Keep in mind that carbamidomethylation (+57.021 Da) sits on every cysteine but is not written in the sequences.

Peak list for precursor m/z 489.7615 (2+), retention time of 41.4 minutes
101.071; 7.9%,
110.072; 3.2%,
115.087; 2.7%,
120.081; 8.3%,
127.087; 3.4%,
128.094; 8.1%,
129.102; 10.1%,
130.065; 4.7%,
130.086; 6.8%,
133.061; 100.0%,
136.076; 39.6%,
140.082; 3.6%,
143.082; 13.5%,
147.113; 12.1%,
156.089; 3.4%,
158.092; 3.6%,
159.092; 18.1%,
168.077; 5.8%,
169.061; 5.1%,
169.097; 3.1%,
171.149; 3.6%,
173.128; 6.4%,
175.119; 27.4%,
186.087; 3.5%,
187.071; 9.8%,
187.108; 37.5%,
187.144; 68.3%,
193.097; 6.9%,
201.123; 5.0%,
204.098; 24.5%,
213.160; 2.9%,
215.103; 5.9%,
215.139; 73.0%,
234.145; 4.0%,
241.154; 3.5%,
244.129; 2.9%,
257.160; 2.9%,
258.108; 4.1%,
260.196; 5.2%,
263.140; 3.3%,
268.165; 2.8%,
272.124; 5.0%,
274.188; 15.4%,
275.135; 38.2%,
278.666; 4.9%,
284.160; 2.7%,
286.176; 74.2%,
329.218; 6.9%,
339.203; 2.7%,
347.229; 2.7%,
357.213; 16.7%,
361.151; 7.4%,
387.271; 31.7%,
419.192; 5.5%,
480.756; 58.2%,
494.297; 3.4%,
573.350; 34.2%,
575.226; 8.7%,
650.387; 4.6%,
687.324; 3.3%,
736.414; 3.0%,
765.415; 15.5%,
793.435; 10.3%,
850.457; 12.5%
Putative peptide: QGGYWLVR
How sure: confident
Other candidates: none close
Molecular formula: C46H67N13O11; Explained intensity: 32%; Cleavages seen: 7 of 7; Protein: Methyltransferase (Rv3528c, I6YGE4); Protein's organism: Mycobacterium tuberculosis; Residues the ladder does not order: none
Matched peaks:
101.071,a1+
136.076,imm(Y)
158.092,a2+
159.092,imm(W)
168.077,b2-H2O+
169.061,b2-NH3+
175.119,y1+
186.087,b2+
257.160,y2-NH3+
274.188,y2+
278.666,y4-NH3++
387.271,y3+
480.756,precursor-H2O++
573.350,y4+
575.226,b5-NH3+
687.324,b6-H2O+
736.414,y5+
793.435,y6+
850.457,y7+

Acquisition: Species in the dataset: Homo sapiens and Mycobacterium tuberculosis H37Rv. The sample: material: exhaled breath condensate; extract: total protein, trypsin digest. Proteins were subjected to digestion with trypsin. Acquisition instrument: Q Exactive HF-X.